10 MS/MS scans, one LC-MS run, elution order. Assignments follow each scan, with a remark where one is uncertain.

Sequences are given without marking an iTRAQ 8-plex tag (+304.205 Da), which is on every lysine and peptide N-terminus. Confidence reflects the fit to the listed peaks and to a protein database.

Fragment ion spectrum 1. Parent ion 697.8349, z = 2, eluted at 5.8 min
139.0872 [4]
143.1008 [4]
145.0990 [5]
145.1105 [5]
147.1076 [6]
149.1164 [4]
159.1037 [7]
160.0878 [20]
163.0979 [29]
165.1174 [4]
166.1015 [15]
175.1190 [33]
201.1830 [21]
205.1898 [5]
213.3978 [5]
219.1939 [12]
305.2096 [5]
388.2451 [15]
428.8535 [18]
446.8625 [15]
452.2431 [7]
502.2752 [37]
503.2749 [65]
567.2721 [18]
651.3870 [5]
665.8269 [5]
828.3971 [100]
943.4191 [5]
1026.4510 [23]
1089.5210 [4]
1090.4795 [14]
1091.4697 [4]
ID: M(+15.99)DPNDQAQR
Chance of being right: 98%
Matched peaks: 175.1190 = y1, 305.2096 = whole tag, 452.2431 = b1, 502.2752 = y4, 503.2749 = b2-CH4SO, 567.2721 = b2, 828.3971 = y7, 943.4191 = y8

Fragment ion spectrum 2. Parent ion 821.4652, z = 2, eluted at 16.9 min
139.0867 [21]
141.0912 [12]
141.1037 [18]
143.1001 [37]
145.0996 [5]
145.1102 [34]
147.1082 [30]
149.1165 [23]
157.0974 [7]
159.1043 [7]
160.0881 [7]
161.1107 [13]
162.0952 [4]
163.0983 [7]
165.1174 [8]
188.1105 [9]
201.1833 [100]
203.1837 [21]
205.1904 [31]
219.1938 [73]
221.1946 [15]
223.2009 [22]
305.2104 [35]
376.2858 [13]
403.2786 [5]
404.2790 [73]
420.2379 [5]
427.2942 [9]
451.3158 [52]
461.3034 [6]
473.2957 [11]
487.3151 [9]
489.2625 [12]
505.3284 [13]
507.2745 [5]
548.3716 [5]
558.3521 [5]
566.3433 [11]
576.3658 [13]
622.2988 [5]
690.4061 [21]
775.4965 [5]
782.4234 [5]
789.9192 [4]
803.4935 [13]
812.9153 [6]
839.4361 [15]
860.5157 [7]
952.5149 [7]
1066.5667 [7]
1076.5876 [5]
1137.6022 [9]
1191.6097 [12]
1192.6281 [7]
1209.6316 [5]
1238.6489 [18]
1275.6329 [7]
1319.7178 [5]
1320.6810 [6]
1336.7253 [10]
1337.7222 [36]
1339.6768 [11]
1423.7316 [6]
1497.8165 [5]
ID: VTANLGSEDK
Chance of being right: 99%
Matched peaks: 305.2104 = whole tag, 376.2858 = a1, 404.2790 = b1, 451.3158 = y1, 487.3151 = b2-H2O, 505.3284 = b2, 548.3716 = a3, 558.3521 = b3-H2O, 566.3433 = y2, 576.3658 = b3, 690.4061 = b4, 775.4965 = a5, 782.4234 = y4, 803.4935 = b5, 839.4361 = y5, 860.5157 = b6, 952.5149 = y6, 1066.5667 = y7, 1076.5876 = b8, 1137.6022 = y8, 1191.6097 = b9, 1238.6489 = y9

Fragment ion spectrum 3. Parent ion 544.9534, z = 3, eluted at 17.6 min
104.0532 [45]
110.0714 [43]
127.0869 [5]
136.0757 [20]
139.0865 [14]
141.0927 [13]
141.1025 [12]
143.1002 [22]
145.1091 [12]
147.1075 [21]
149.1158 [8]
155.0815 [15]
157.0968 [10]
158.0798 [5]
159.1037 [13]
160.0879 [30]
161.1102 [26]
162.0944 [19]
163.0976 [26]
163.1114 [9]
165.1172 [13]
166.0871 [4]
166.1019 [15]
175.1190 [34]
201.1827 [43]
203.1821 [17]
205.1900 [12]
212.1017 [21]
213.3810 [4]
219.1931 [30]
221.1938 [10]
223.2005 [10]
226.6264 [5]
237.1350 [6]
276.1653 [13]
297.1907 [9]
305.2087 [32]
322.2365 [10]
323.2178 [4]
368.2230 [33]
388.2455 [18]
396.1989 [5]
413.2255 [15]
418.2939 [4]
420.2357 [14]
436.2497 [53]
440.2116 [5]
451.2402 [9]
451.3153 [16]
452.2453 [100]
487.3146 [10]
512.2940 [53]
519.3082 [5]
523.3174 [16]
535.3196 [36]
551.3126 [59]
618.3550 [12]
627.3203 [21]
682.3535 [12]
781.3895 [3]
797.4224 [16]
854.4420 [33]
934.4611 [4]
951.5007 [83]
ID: M(+15.99)VMPGGIDVHTR
Chance of being right: 75%
Alternative assignments: MVM(+15.99)PGGIDVHTR [20%]
The fragments leave the site open.
Matched peaks (first sequence): 104.0532 = M immonium, 110.0714 = H immonium, 127.0869 = PG-CO internal, 155.0815 = PG internal, 175.1190 = y1, 212.1017 = PGG internal, 237.1350 = VH internal, 276.1653 = y2, 305.2087 = whole tag, 396.1989 = y3-NH3, 413.2255 = y3, 440.2116 = PGGID internal, 452.2453 = b1, 487.3146 = b2-CH4SO, 512.2940 = y4, 523.3174 = a2, 551.3126 = b2, 618.3550 = b3-CH4SO, 627.3203 = y5, 682.3535 = b3, 797.4224 = y7, 854.4420 = y8, 934.4611 = y9-NH3, 951.5007 = y9

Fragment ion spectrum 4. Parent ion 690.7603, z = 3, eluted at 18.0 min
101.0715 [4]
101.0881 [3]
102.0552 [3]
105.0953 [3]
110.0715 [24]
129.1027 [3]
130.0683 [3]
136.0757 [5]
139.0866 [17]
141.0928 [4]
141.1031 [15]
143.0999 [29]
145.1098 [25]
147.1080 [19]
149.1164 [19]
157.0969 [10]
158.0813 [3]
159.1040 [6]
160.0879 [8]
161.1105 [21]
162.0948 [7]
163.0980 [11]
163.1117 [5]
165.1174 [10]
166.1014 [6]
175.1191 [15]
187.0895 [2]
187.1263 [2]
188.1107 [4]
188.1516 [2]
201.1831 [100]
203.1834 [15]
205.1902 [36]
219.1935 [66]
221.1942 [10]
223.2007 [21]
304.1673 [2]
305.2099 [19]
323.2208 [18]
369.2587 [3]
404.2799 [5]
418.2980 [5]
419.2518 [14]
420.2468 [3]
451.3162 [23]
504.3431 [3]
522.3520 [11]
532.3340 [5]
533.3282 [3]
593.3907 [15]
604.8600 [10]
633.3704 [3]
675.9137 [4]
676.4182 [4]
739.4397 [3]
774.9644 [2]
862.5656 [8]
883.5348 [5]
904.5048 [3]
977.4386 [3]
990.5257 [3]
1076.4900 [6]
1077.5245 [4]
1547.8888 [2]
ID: NLKEDGLVAAK
Chance of being right: 90%
Matched peaks: 102.0552 = E immonium, 305.2099 = whole tag, 419.2518 = b1, 451.3162 = y1, 504.3431 = a2, 522.3520 = y2, 532.3340 = b2, 593.3907 = y3, 604.8600 = b5^2, 633.3704 = b6^2, 739.4397 = b8^2, 774.9644 = b9^2, 862.5656 = y6

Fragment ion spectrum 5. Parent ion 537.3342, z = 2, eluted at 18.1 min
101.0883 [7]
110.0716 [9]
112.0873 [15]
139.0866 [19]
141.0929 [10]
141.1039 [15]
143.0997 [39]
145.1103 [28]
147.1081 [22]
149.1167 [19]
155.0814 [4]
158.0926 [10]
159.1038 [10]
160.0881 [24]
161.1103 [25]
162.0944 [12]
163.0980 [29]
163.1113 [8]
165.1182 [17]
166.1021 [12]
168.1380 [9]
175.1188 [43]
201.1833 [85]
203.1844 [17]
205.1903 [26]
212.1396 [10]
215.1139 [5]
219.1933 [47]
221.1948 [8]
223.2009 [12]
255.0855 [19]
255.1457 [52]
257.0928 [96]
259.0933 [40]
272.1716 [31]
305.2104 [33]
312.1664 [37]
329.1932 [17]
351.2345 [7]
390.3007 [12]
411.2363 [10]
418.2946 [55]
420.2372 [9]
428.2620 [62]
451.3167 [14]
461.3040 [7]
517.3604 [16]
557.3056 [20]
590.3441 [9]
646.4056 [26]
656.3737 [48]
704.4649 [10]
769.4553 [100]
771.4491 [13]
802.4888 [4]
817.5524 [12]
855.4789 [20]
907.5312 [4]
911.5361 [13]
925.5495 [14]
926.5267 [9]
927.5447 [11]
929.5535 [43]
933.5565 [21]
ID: IVEVGPR
Chance of being right: 99%
Matched peaks: 112.0873 = R-NH3 immonium, 158.0926 = y1-NH3, 175.1188 = y1, 255.1457 = y2-NH3, 272.1716 = y2, 305.2104 = whole tag, 312.1664 = y3-NH3, 329.1932 = y3, 390.3007 = a1, 411.2363 = y4-NH3, 418.2946 = b1, 428.2620 = y4, 517.3604 = b2, 557.3056 = y5, 646.4056 = b3, 656.3737 = y6, 802.4888 = b5

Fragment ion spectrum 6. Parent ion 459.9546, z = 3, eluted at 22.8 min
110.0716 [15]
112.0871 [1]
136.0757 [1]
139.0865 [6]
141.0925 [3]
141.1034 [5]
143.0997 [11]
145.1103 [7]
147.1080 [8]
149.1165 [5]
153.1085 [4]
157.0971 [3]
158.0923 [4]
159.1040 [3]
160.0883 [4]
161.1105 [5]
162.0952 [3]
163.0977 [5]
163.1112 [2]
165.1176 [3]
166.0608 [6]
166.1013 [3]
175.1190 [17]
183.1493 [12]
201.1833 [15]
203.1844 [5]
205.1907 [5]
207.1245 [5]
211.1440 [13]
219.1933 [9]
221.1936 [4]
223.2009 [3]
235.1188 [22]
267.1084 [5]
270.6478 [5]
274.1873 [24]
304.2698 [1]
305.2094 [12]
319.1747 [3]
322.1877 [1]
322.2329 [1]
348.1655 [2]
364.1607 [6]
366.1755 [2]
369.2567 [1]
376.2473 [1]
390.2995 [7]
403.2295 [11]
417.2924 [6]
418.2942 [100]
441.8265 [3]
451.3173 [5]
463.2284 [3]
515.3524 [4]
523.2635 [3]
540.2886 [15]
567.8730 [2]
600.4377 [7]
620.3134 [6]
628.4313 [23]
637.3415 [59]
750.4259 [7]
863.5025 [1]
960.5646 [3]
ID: LPLLPHEVR
Chance of being right: 99%
Matched peaks: 110.0716 = H immonium, 112.0871 = R-NH3 immonium, 158.0923 = y1-NH3, 175.1190 = y1, 183.1493 = PL-CO internal, 207.1245 = PH-CO internal, 211.1440 = PL internal, 235.1188 = PH internal, 267.1084 = HE internal, 270.6478 = y4^2, 274.1873 = y2, 319.1747 = y5^2, 348.1655 = HEV-H2O internal, 364.1607 = PHE internal, 366.1755 = HEV internal, 390.2995 = a1, 403.2295 = y3, 418.2942 = b1, 463.2284 = PHEV internal, 515.3524 = b2, 523.2635 = y4-NH3, 540.2886 = y4, 600.4377 = a3, 620.3134 = y5-NH3, 628.4313 = b3, 637.3415 = y5, 750.4259 = y6, 863.5025 = y7, 960.5646 = y8

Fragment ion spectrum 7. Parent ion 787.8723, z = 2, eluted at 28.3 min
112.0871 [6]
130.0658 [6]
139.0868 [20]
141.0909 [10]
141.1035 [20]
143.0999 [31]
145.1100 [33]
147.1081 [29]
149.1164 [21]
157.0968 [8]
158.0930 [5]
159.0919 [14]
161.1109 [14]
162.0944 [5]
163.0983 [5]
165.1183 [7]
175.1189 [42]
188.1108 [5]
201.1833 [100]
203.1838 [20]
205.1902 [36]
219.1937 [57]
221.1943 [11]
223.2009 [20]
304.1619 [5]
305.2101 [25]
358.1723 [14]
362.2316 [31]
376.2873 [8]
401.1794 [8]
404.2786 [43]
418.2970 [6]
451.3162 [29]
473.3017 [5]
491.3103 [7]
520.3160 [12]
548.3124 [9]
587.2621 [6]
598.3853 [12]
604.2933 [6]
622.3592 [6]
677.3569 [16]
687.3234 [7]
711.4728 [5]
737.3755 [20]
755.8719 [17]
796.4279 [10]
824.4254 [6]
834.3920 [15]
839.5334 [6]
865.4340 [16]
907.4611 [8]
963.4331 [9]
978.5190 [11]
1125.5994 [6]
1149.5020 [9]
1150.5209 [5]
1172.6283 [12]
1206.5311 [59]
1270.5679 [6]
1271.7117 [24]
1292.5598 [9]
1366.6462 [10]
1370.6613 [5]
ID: GWEFM(+15.99)WNER
Chance of being right: 99%
Matched peaks: 112.0871 = R-NH3 immonium, 158.0930 = y1-NH3, 159.0919 = W immonium, 175.1189 = y1, 304.1619 = y2, 362.2316 = b1, 401.1794 = y3-NH3, 520.3160 = a2, 548.3124 = b2, 587.2621 = y4-NH3, 677.3569 = b3, 687.3234 = y5-CH4SO, 755.8719 = prec-CH4SO^2, 796.4279 = a4, 824.4254 = b4, 834.3920 = y6-CH4SO, 907.4611 = b5-CH4SO, 963.4331 = y7-CH4SO
Likely also present: VSMDQLFK (2+), giving 451.3162 = y1, 491.3103 = b2, 598.3853 = y2, 711.4728 = y3, 839.5334 = y4, 865.4340 = b5, 978.5190 = b6, 1125.5994 = b7, 1172.6283 = y7

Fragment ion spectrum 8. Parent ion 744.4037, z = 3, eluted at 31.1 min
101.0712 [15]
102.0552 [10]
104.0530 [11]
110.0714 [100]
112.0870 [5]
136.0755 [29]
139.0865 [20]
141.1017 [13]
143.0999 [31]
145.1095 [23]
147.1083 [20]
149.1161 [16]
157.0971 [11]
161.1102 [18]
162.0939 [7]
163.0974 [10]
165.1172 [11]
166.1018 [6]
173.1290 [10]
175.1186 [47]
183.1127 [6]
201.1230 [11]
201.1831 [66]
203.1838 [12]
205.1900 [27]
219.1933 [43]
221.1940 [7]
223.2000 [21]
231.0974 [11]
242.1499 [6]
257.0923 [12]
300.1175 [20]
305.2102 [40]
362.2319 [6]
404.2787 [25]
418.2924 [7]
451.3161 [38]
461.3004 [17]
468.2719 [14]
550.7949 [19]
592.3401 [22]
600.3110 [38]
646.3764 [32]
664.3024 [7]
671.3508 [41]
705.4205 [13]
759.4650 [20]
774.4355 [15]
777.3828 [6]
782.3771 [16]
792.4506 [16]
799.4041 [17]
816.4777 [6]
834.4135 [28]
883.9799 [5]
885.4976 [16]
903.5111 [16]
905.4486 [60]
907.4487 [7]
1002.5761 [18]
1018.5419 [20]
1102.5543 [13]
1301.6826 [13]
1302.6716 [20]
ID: GVMISHGNLIAGITGMAER
Chance of being right: 99%
Matched peaks: 102.0552 = E immonium, 104.0530 = M immonium, 110.0714 = H immonium, 112.0870 = R-NH3 immonium, 175.1186 = y1, 242.1499 = IAG internal, 305.2102 = whole tag, 362.2319 = b1, 461.3004 = b2, 550.7949 = b8^2, 592.3401 = b3, 664.3024 = y6, 705.4205 = b4, 774.4355 = b5-H2O, 777.3828 = y7, 792.4506 = b5, 834.4135 = y8, 905.4486 = y9, 1018.5419 = y10, 1302.6716 = y13

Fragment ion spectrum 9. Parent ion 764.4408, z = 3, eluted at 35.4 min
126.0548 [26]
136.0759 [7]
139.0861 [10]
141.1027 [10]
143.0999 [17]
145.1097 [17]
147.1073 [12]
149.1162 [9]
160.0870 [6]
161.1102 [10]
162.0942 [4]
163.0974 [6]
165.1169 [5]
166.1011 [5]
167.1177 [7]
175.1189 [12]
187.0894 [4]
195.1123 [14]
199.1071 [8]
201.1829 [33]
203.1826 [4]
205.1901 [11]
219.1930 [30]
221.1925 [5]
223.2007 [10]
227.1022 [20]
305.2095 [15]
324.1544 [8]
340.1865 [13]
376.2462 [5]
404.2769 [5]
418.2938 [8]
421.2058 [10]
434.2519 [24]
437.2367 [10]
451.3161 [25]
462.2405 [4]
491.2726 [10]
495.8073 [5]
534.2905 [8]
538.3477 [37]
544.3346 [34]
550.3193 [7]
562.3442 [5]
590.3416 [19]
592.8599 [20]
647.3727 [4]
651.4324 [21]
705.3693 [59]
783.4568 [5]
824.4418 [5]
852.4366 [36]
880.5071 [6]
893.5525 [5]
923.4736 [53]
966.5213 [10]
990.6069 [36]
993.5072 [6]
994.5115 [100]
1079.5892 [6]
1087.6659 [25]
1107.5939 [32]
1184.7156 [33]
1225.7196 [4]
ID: EGVDFAALPPPELLSK
Chance of being right: 99%
Matched peaks: 167.1177 = PP-CO internal, 195.1123 = PP internal, 199.1071 = PE-CO internal, 227.1022 = PE internal, 305.2095 = whole tag, 324.1544 = PPE internal, 340.1865 = PEL internal, 421.2058 = PPPE internal, 434.2519 = b1, 437.2367 = PPEL internal, 451.3161 = y1, 491.2726 = b2, 495.8073 = y6^2, 534.2905 = PPPEL internal, 538.3477 = y2, 544.3346 = y7^2, 550.3193 = PPELL internal, 562.3442 = a3, 590.3416 = b3, 592.8599 = y8^2, 647.3727 = PPPELL internal, 651.4324 = y3, 705.3693 = b4, 824.4418 = a5, 852.4366 = b5, 893.5525 = y5, 923.4736 = b6, 966.5213 = a7, 990.6069 = y6, 994.5115 = b7, 1087.6659 = y7, 1107.5939 = b8, 1184.7156 = y8

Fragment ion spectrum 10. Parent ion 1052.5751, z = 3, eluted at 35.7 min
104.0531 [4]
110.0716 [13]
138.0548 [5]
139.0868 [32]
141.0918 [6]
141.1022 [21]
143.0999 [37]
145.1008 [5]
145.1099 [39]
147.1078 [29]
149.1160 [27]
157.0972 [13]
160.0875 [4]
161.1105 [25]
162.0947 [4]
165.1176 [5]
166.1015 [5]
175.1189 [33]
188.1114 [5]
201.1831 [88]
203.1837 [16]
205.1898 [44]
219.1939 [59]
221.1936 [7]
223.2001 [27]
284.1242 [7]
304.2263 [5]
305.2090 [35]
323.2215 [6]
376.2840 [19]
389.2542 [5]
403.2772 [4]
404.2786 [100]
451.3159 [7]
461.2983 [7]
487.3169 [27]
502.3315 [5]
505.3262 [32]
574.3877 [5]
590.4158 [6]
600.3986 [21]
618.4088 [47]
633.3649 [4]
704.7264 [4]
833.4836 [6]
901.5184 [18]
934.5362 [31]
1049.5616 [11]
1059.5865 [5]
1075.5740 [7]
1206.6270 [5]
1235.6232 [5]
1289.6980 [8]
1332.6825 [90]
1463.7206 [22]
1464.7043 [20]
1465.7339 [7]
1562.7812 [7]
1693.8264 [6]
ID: VTLPADKEMVMPGEDTSLMLTLR
Chance of being right: 90%
Matched peaks: 104.0531 = M immonium, 175.1189 = y1, 284.1242 = PAD internal, 305.2090 = whole tag, 376.2840 = a1, 389.2542 = y3, 404.2786 = b1, 487.3169 = b2-H2O, 502.3315 = y4, 505.3262 = b2, 590.4158 = a3, 600.3986 = b3-H2O, 618.4088 = b3, 633.3649 = y5, 833.4836 = y7, 901.5184 = b6, 934.5362 = y8, 1049.5616 = y9, 1235.6232 = y11, 1332.6825 = y12, 1463.7206 = y13, 1562.7812 = y14, 1693.8264 = y15

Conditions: This sample is of Acanthochromis polyacanthus origin. Experimental condition: material: whole brain; time: juvenile, 5 weeks old; extract: protein, tryptic peptides, SCX fractionated; mixed channels: control and elevated CO2 (short-term, long-term, inter-generational) for sensitive and tolerant parental phenotypes. The proteins had been digested by trypsin. The experiment used Q Exactive HF as its mass spectrometer.